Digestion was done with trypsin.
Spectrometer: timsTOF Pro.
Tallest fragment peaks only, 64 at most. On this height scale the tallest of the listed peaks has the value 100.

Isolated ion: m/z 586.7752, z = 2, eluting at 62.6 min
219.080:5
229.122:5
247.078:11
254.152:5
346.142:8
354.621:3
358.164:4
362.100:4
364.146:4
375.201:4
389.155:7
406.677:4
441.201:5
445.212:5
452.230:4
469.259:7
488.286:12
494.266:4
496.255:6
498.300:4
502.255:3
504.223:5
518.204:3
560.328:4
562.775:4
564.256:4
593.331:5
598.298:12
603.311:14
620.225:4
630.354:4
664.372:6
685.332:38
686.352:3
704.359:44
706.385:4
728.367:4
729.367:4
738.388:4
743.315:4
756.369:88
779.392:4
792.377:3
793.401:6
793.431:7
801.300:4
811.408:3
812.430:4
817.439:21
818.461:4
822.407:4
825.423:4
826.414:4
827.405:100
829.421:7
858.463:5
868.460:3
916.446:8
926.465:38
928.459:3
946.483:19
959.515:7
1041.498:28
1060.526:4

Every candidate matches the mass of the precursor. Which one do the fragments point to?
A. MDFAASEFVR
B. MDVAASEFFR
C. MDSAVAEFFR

Pick B, MDVAASEFFR.

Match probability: 0.99
Ions assigned:
827.405,y7
756.369,y6
926.465,y8
685.332,y5
1041.498,y9
598.298,y4
247.078,b2
346.142,b3
469.259,y3
219.080,a2
452.230,y3-NH3